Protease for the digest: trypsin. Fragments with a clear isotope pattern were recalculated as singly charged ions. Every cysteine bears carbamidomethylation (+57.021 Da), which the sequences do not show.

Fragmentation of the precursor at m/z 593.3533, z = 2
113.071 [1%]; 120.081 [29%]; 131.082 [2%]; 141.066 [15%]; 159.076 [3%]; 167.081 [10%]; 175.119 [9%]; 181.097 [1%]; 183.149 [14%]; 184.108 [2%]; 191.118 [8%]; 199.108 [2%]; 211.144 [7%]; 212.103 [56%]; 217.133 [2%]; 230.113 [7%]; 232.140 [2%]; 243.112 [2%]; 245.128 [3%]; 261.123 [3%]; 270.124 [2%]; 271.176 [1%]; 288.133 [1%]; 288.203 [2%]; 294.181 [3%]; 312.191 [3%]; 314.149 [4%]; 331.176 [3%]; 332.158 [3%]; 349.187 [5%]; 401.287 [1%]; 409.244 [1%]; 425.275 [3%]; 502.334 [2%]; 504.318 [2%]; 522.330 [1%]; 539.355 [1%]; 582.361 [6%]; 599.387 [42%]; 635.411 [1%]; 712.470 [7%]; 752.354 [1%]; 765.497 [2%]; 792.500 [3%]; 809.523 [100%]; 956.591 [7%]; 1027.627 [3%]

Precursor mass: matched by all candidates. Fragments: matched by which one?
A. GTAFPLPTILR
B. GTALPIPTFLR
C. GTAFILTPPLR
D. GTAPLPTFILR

Option A: GTAFPLPTILR. The b and y ions that match come to 11 for A, 6 for B, 7 for C and 7 for D.

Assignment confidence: confident
Marked peaks: 120.081 is immonium F; 131.082 is a2+; 141.066 is b2-H2O+; 159.076 is b2+; 175.119 is y1+; 181.097 is int. PT-H2O; 183.149 is int. PL-CO; 199.108 is int. PT; 211.144 is int. PL; 212.103 is b3-H2O+; 217.133 is int. FP-CO; 230.113 is b3+; 245.128 is int. FP; 271.176 is y2-NH3+; 288.203 is y2+; 294.181 is int. LPT-H2O; 312.191 is int. LPT; 401.287 is y3+; 409.244 is int. PLPT; 425.275 is int. LPTI; 502.334 is y4+; 522.330 is int. PLPTI; 582.361 is y5-NH3+; 599.387 is y5+; 635.411 is int. PLPTIL; 712.470 is y6+; 792.500 is y7-NH3+; 809.523 is y7+; 956.591 is y8+; 1027.627 is y9+